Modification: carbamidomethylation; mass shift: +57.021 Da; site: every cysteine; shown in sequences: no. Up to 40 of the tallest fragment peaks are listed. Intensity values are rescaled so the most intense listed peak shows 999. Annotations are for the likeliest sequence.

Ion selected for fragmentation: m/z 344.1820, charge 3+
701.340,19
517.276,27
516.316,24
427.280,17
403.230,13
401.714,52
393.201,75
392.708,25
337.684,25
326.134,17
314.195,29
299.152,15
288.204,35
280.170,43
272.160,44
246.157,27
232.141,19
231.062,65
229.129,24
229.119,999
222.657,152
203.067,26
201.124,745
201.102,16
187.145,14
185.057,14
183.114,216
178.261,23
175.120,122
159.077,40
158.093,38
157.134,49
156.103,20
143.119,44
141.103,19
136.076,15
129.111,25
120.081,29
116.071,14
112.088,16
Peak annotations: {"y1+": 175.12, "y3++": 222.66, "y4++": 280.17, "y5++": 337.68, "y6++": 401.71, "b2+": 229.12, "y1-NH3+": 158.09, "y2-NH3+": 314.20, "y3-NH3+": 427.28, "y6-H2O++": 392.71, "y6-NH3++": 393.20, "a2+": 201.12, "DD-CO internal": 203.07, "DD internal": 231.06, "imm. R-NH3": 112.09}
Peptide candidates:
1. DLQDDIRR (99%)
Chemical formula: C41H71N15O16; Monoisotopic mass: 1029.5203 Da; Error: +3.7 ppm; Matched intensity: 75%; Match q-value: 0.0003; From protein: Probable mandelate racemase protein (RHE_PE00430, Q2JZW8); Residues: 223-230; Measured neutral mass: 1029.524 Da; Order not fixed by the main ion series: D1-L2, I6-R7

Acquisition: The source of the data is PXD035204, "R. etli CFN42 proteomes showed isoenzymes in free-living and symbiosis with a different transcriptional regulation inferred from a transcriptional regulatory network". Species: Rhizobium etli CFN 42. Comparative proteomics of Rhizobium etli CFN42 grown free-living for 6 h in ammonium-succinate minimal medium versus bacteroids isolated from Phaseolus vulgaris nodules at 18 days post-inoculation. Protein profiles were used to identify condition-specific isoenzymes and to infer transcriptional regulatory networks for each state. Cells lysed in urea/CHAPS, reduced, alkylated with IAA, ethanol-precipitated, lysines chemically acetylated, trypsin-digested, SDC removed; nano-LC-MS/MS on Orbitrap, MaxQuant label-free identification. The sample: strain: CFN42; material: bacteroids from root nodules; setting: symbiosis with Phaseolus vulgaris; time: 18 days post-inoculation. Protease used: trypsin. Recorded with HCD fragmentation (instrument: LTQ).